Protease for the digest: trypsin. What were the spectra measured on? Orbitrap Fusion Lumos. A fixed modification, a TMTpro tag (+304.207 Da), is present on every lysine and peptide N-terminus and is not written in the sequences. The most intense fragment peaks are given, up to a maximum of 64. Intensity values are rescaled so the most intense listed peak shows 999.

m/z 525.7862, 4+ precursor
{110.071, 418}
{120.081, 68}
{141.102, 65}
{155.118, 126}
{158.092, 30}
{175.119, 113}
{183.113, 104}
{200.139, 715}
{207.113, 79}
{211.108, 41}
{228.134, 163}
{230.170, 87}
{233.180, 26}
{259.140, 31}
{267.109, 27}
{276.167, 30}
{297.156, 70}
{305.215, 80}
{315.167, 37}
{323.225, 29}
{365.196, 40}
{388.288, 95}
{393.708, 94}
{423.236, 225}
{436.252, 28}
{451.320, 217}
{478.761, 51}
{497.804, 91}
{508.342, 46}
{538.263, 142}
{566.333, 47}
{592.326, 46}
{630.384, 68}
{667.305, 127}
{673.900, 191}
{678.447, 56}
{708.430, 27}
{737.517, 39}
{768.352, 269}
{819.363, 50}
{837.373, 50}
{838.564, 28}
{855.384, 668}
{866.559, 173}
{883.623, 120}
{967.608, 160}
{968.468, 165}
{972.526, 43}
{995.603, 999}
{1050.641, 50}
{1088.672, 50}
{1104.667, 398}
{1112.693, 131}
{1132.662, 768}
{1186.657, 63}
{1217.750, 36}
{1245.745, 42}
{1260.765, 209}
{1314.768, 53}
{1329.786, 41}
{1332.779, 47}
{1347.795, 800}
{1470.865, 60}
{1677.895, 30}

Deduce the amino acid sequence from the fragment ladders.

Neutral precursor mass: 2099.116 Da, from m/z 525.7862 at charge 4+.

y series, read from the C-terminus, starting from water plus a proton (19.018):
y1 175.119: +156.101 = R
y2 276.167: +101.048 = T
y3 423.236: +147.069 = F
y4 538.263: +115.027 = D
y5 667.305: +129.042 = E
y6 768.352: +101.047 = T
y7 855.384: +87.032 = S
y8 968.468: +113.084 = L/I
Subtract the last y ion from the whole peptide (MH+): 1131.65 = residues not identified by this step

b series | from N-terminus | start H+ (1.007):
b1 737.517: +736.510 = K(+304.21) with the terminal +304.21
b2 866.559: +129.042 = E
b3 995.603: +129.044 = E
b4 1132.662: +137.059 = H
b5 1245.745: +113.083 = L/I
b6 1332.779: +87.034 = S
b? 1677.895: +345.116 = residues not identified by this step
Remaining mass between the last b ion and MH+ - H2O: 404.22 = residues not identified by this step

Record: peptide KEEHLSTEDFTR, matched; mass 2099.114 Da, calculated. The steps do not tell L from I, so the letters chosen there are not shown by the ladders.

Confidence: very high
Peaks accounted for:
  110.071 imm H
  120.081 imm F
  158.092 y1-NH3
  175.119 y1
  259.140 y2-NH3
  267.109 internal-EH
  276.167 y2
  305.215 cleaved tag
  423.236 y3
  538.263 y4
  667.305 y5
  737.517 b1
  768.352 y6
  837.373 y7-H2O
  838.564 a2
  855.384 y7
  866.559 b2
  967.608 a3
  968.468 y8
  995.603 b3
  1104.667 a4
  1132.662 b4
  1217.750 a5
  1245.745 b5
  1314.768 b6-H2O
  1332.779 b6
  1677.895 b9